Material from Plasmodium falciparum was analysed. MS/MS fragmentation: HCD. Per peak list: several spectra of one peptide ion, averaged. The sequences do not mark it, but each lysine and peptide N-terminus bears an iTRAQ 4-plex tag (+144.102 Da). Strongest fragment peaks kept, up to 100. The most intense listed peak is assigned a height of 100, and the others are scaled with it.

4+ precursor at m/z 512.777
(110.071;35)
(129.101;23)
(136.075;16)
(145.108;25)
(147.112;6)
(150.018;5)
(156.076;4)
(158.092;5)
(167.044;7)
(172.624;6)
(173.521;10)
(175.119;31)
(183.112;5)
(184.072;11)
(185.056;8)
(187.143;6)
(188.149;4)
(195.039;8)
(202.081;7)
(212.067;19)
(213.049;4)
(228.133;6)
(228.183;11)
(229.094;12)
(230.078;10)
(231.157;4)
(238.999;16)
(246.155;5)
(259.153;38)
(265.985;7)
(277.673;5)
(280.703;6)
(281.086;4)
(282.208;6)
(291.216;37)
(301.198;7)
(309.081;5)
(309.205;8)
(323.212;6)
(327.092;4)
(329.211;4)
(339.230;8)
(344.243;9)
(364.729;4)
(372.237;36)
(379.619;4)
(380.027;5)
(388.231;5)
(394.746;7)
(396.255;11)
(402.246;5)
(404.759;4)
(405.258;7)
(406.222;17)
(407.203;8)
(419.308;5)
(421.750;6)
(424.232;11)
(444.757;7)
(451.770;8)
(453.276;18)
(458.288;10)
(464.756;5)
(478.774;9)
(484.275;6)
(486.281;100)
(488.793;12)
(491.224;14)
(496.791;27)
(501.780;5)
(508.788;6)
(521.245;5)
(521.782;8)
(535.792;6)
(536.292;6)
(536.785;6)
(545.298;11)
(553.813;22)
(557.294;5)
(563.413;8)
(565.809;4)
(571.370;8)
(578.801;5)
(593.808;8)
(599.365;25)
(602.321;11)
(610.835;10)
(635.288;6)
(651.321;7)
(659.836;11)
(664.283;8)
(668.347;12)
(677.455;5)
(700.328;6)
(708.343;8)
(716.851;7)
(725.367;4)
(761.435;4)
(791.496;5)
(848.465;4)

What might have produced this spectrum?
NININDNNSNNNKK
Match probability: 99%
Other candidates: -

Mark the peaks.
  291.216 y1
  563.413 y2
  282.208 y2 2+
  677.455 y3
  339.230 y3 2+
  791.496 y4
  396.255 y4 2+
  453.276 y5 2+
  496.791 y6 2+
  553.813 y7 2+
  610.835 y8 2+
  668.347 y9 2+
  725.367 y10 2+
  259.153 b1
  372.237 b2
  486.281 b3
  599.365 b4
  444.757 y5-NH3 2+
  545.298 y7-NH3 2+
  602.321 y8-NH3 2+
  659.836 y9-NH3 2+
  716.851 y10-NH3 2+
  231.157 a1
  344.243 a2
  458.288 a3
  571.370 a4
  184.072 internal NS-H2O
  202.081 internal NS
  228.133 internal IN
  229.094 internal NN
  230.078 internal ND
  145.108 intact tag